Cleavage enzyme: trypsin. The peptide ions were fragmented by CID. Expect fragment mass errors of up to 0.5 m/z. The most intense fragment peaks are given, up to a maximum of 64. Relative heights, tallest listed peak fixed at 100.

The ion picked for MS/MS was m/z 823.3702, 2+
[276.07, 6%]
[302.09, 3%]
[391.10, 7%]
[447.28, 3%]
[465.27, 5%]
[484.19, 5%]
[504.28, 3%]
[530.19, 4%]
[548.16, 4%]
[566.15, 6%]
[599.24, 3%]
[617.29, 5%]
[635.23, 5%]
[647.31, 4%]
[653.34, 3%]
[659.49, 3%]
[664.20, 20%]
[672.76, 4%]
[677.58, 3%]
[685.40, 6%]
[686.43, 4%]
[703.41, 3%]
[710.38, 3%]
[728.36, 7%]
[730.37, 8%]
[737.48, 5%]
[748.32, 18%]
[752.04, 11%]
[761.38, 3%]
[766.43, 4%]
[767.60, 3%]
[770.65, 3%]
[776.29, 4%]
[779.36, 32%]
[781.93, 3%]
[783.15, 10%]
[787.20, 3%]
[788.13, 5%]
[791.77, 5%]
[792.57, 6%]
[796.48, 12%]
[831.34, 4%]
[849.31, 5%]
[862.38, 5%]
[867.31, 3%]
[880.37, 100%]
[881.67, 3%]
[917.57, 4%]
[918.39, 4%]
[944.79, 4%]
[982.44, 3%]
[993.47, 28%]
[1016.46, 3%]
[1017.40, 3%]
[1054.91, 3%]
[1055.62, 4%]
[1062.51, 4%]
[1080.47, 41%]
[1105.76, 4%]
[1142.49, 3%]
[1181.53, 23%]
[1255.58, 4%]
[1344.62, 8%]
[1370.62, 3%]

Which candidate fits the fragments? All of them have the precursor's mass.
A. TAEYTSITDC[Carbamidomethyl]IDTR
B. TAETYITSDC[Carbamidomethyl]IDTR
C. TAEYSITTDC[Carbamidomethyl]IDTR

TAEYTSITDC[Carbamidomethyl]IDTR, candidate A. Matching b and y ions: 22 for A, 17 for B and 19 for C.

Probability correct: 99%
Fragment annotation: 276.07 y2+ | 391.10 y3+ | 504.28 y4+ | 664.20 y5+ | 779.36 y6+ | 880.37 y7+ | 993.47 y8+ | 1080.47 y9+ | 1181.53 y10+ | 1344.62 y11+ | 672.76 y11++ | 302.09 b3+ | 465.27 b4+ | 566.15 b5+ | 653.34 b6+ | 766.43 b7+ | 867.31 b8+ | 982.44 b9+ | 1142.49 b10+ | 1255.58 b11+ | 1370.62 b12+ | 647.31 y5-NH3+ | 761.38 y6-H2O+ | 862.38 y7-H2O+ | 1062.51 y9-H2O+ | 447.28 b4-H2O+ | 548.16 b5-H2O+ | 635.23 b6-H2O+ | 748.32 b7-H2O+ | 849.31 b8-H2O+